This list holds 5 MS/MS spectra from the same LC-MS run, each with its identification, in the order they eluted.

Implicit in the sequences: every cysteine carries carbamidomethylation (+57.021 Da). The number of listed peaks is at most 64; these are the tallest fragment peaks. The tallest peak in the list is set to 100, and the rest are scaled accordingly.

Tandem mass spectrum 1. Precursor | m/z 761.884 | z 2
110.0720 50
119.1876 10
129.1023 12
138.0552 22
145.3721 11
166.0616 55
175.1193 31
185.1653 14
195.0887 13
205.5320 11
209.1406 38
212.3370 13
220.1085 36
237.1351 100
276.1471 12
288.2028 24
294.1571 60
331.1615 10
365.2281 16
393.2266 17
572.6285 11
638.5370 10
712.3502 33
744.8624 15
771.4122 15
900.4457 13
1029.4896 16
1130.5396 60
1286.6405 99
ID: VHGVTEETTTGVHR (0.99)
Mods: none
Explained intensity: 69%
Bonds covered: 8 of 13
Residues the ladder does not order: T8-H13
Peak annotations: 237.1351: b2 | 1286.6405: y12 | 1130.5396: y10 | 294.1571: b3 | 110.0720: Imm-H | 209.1406: a2 | 712.3502: y13^2 | 175.1193: y1 | 393.2266: b4 | 1029.4896: y9 | 365.2281: a4 | 771.4122: y7 | 900.4457: y8 | 195.0887: int(HG) | 276.1471: b3-H2O

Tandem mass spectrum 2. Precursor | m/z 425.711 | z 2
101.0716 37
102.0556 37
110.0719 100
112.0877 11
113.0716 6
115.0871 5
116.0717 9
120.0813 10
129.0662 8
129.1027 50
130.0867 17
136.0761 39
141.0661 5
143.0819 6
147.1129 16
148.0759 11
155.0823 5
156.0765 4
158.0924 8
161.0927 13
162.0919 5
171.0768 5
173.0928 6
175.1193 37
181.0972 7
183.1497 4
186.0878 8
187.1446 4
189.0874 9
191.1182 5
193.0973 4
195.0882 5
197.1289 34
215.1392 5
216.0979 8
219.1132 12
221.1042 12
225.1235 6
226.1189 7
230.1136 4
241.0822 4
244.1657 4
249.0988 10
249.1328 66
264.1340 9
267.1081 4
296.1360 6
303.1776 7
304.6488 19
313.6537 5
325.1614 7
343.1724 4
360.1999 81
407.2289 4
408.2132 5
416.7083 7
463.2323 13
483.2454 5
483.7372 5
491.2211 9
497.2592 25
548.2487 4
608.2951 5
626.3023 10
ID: [Gln->pyro-Glu]-QLEHGQR (0.98)
Mods: cyclisation to pyroglutamate on the N-terminus
Explained intensity: 61%
Bonds covered: 5 of 6
Residues the ladder does not order: Q1-L2
Peak annotations: 110.0719: Imm-H | 360.1999: y3 | 249.1328: y4^2 | 101.0716: Imm-Q | 102.0556: Imm-E | 175.1193: y1 | 197.1289: a2 | 497.2592: y4 | 304.6488: y5-H2O^2 | 463.2323: a4 | 112.0877: Imm-R-NH3 | 626.3023: y5 | 249.0988: int(EH-H2O) | 491.2211: b4 | 186.0878: int(GQ) | 158.0924: y1-NH3 | 416.7083: prec-H2O^2 | 303.1776: y2 | 225.1235: b2 | 313.6537: y5^2 | 195.0882: int(HG) | 608.2951: y5-H2O | 267.1081: int(EH) | 343.1724: y3-NH3 | 548.2487: b5

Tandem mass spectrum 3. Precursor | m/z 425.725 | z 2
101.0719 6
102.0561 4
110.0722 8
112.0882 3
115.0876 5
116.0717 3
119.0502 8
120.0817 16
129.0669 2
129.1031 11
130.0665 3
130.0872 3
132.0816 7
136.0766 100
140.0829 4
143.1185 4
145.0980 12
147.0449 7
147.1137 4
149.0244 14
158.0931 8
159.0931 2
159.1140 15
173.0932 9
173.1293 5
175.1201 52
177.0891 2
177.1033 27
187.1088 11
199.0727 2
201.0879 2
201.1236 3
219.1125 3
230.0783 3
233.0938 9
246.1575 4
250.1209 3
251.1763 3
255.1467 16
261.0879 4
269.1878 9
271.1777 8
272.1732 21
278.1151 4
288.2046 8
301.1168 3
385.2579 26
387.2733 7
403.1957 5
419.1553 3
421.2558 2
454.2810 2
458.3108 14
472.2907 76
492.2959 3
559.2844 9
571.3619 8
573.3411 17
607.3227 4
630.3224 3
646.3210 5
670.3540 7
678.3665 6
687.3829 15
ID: YNDAVIR (0.95)
Mods: none
Explained intensity: 38%
Bonds covered: 6 of 6
Residues the ladder does not order: none
Peak annotations: 136.0766: Imm-Y | 175.1201: y1 | 573.3411: y5 | 687.3829: y6 | 458.3108: y4 | 288.2046: y2 | 158.0931: y1-NH3 | 271.1777: y2-NH3 | 387.2733: y3 | 670.3540: y6-NH3 | 261.0879: b2-NH3 | 278.1151: b2 | 250.1209: a2 | 301.1168: int(NDA) | 112.0882: Imm-R-NH3

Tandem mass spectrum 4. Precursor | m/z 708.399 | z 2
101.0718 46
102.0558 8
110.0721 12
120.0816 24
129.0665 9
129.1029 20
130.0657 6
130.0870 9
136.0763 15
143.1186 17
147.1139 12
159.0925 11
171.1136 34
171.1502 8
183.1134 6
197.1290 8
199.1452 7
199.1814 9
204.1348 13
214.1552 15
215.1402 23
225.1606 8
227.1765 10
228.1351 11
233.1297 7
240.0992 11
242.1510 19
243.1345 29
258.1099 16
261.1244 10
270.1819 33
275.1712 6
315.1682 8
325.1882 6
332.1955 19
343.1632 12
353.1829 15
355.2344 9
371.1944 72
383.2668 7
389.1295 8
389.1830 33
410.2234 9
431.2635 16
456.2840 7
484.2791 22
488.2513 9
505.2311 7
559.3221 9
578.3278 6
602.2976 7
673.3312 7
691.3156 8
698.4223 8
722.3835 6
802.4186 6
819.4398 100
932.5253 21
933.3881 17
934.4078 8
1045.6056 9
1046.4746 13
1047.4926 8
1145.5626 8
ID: IEQLLPYQVNAK (0.99)
Mods: none
Explained intensity: 67%
Bonds covered: 9 of 11
Residues the ladder does not order: I1-E2, N10-A11
Peak annotations: 819.4398: y7 | 371.1944: b3 | 101.0718: Imm-Q | 389.1830: int(PYQ) | 243.1345: b2 | 215.1402: a2 | 484.2791: b4 | 932.5253: y8 | 129.1029: y1-H2O | 242.1510: int(QL) | 332.1955: y3 | 258.1099: int(EQ) | 431.2635: y4 | 353.1829: b3-H2O | 136.0763: Imm-Y | 214.1552: int(QL-CO) | 147.1139: y1 | 240.0992: int(EQ-H2O) | 228.1351: int(QV) | 227.1765: int(LL) | 261.1244: int(PY) | 1045.6056: y9 | 488.2513: int(PYQV) | 410.2234: y7^2 | 559.3221: y5 | 130.0870: y1-NH3 | 199.1814: int(LL-CO) | 355.2344: int(QLL) | 315.1682: y3-NH3 | 102.0558: Imm-E | 233.1297: int(PY-CO) | 456.2840: a4 | 602.2976: int(PYQVN) | 673.3312: int(PYQVNA) | 802.4186: y7-NH3 | 722.3835: y6

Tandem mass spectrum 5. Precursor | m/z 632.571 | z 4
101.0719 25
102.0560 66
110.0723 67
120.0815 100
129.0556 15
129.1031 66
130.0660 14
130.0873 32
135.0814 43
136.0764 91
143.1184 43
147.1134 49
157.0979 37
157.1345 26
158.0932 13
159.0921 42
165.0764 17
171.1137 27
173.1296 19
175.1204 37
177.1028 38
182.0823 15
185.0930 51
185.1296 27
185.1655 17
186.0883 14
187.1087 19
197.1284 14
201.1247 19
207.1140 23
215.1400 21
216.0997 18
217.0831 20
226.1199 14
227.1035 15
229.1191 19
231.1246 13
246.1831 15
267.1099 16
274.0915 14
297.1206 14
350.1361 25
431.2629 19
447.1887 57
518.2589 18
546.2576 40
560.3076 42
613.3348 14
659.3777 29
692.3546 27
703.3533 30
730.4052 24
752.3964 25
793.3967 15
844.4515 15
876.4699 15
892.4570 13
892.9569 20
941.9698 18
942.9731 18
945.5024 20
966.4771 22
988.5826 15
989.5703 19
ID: PSFDVVSELDKHEVTNAVENAVK (0.99)
Mods: none
Explained intensity: 44%
Bonds covered: 12 of 22
Residues the ladder does not order: P1-S2, F3-D4, S7-V14, N20-A21
Peak annotations: 120.0815: Imm-F | 110.0723: Imm-H | 129.1031: y1-H2O | 102.0560: Imm-E | 447.1887: b4 | 185.0930: b2 | 147.1134: y1 | 560.3076: y5 | 546.2576: b5 | 157.0979: a2 | 130.0873: y1-NH3 | 659.3777: y6 | 350.1361: int(SFD) | 730.4052: y7 | 945.5024: y9 | 431.2629: y4 | 941.9698: y17^2 | 518.2589: a5 | 844.4515: y8 | 246.1831: y2

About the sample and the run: The digesting enzyme was trypsin. MS/MS on Q Exactive HF, fragmentation by HCD.